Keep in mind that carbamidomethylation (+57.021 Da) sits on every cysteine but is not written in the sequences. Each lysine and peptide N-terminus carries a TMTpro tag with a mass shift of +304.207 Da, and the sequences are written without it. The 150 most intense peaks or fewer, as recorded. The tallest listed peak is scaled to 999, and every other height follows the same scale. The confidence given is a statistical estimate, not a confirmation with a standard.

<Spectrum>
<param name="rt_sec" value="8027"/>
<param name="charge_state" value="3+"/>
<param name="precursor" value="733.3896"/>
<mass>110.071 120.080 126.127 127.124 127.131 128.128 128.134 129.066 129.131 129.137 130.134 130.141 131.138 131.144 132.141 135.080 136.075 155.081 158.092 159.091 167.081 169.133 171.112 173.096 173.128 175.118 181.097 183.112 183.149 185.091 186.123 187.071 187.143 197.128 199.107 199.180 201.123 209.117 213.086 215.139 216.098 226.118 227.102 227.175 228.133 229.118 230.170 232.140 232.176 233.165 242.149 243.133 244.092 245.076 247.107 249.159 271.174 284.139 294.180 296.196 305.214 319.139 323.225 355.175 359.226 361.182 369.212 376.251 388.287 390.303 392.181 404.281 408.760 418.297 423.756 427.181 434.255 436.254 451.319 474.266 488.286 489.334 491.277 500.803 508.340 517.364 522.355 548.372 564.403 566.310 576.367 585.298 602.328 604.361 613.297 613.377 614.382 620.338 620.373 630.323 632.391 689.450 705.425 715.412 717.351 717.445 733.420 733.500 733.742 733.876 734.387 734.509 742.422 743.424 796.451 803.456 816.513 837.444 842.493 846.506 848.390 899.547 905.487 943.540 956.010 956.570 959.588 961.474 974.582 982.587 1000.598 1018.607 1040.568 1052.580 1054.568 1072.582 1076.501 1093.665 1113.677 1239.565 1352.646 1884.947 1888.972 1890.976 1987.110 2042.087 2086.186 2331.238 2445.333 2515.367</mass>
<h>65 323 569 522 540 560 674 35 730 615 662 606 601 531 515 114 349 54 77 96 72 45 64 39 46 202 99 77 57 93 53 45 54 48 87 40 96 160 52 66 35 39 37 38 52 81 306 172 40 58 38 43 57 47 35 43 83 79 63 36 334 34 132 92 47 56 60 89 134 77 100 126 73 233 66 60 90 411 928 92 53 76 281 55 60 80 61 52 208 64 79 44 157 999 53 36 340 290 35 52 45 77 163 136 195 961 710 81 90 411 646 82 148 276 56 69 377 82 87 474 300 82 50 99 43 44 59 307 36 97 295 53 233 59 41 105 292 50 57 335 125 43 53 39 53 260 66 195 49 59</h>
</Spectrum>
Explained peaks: 175.118 y1 +R, 232.140 y2 +G, 361.182 y3 +E, 181.097 y3 2+, 474.266 y4 +L, 717.351 y6 +NE, 848.390 y7 +M, 961.474 y8 +I, 1076.501 y9 +D, 1239.565 y10 +Y, 1352.646 y11 +I, 436.254 b1 +M, 620.338 b3 +PS, 846.506 b5 +LI, 959.588 b6 +I, 158.092 y1-NH3, 585.298 y5-H2O, 602.328 b3-H2O, 715.412 b4-H2O, 392.181 int. IYD, 136.075 imm(Y), 305.214 whole tag, 126.127 reporter ion, 127.124 reporter ion, 127.131 reporter ion, 128.128 reporter ion, 128.134 reporter ion, 129.131 reporter ion, 129.137 reporter ion, 130.134 reporter ion, 130.141 reporter ion, 131.138 reporter ion, 131.144 reporter ion, 132.141 reporter ion
Likeliest peptide: MPSLIIYDIMNELEGR
How sure: almost certain, 99%
PTMs: only the fixed ones | Mass error: +1.0 ppm | Bond coverage: 12 of 15 | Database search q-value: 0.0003 | Precursor neutral mass: 2197.147 Da

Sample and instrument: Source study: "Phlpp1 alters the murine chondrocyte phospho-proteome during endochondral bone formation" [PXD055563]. Taxonomy: Mus musculus. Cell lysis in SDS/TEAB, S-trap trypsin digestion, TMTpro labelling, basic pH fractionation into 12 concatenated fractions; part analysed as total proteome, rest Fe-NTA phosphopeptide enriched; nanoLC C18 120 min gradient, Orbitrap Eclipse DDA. Conditions of this sample: material: chondrocytes; extract: total protein (unenriched); fraction: 02. The peptides result from digestion with trypsin.